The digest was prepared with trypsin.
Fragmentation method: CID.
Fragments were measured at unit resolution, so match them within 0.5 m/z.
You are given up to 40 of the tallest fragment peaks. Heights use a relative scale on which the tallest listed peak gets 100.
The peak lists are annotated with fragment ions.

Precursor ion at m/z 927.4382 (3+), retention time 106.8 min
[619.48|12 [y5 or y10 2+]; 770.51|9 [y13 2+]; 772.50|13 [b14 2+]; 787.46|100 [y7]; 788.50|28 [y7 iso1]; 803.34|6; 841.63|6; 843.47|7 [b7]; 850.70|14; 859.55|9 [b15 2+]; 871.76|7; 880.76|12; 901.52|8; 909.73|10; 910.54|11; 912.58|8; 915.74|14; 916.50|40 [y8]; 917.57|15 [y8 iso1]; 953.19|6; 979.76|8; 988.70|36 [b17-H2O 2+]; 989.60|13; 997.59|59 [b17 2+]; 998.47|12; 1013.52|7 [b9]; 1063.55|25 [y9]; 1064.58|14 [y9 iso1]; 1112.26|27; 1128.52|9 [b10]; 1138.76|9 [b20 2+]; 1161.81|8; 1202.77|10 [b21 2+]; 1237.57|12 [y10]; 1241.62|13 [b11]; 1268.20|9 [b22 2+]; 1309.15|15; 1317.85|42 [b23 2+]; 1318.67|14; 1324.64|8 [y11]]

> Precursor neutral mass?
Neutral mass: 2779.293 Da; formula: (m/z − 1.00728) × 3.

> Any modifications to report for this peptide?
Yes. On the peptide: propionamide on C15.

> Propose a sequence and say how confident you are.
AYHEQLTVADITNSC(pam)FEPANQMVK, probability 90%